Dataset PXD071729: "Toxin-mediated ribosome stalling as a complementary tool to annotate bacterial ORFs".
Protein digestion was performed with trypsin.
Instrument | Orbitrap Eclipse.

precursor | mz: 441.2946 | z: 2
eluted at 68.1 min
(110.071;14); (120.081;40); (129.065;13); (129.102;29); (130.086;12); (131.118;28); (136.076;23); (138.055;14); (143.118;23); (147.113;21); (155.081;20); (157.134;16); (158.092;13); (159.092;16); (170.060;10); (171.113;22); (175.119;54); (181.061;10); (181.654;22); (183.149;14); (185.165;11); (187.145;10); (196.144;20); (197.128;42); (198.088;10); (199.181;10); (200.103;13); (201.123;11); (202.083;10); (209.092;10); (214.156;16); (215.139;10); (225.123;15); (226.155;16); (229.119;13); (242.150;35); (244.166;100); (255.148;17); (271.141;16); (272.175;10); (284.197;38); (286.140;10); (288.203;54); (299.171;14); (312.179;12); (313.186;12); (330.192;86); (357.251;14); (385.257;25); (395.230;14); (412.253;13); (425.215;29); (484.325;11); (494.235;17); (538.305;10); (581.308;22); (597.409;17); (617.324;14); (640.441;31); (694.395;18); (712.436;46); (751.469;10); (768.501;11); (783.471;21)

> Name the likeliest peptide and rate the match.
LAGIAVLPK
Assignment confidence: high

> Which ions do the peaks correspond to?
129.102  y1-18
130.086  y1-17
147.113  y1
157.134  a2
214.156  a3
226.155  y2-18
242.150  b3
244.166  y2
357.251  y3
640.441  y6
751.469  y8-17
768.501  y8
Probably co-isolated: VADLVPIR (2+), giving b2 171.113, y1 175.119, b3 286.140, y2 288.203, y3 385.257, y4 484.325, y5 597.409, y6 712.436, y7 783.471